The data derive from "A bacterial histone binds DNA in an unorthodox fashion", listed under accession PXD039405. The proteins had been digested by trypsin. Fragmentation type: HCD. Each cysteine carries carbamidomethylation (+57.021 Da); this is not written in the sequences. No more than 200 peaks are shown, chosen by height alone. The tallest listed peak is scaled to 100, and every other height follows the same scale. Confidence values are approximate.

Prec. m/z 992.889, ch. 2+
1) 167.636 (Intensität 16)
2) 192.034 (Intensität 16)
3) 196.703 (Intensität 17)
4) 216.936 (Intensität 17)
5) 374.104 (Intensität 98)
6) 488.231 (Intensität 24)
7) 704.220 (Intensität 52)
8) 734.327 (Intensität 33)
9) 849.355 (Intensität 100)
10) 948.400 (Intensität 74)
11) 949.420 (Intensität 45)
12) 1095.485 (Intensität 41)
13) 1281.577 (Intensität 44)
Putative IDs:
  [-17.0265]-QDM[+15.9949]SNEDAFVDGDGAATDK, probability 90%
PTMs: cyclisation to pyroglutamate on the N-terminus and oxidation on M3
Chemical formula: C79H117N21O37S
Intensity explained: 68%
Organism: Bdellovibrio bacteriovorus
Residues the ladder does not order: Q1-M3, S4-E6, D7-A8, F9-V10, G12-K19
Annotation:
| m/z | ion |
|---|---|
| 734.327 | y8 |
| 849.355 | y9 |
| 1095.485 | y11 |
| 1281.577 | y13 |
| 374.104 | b3 |
| 704.220 | b6 |
| 488.231 | y5-NH3 |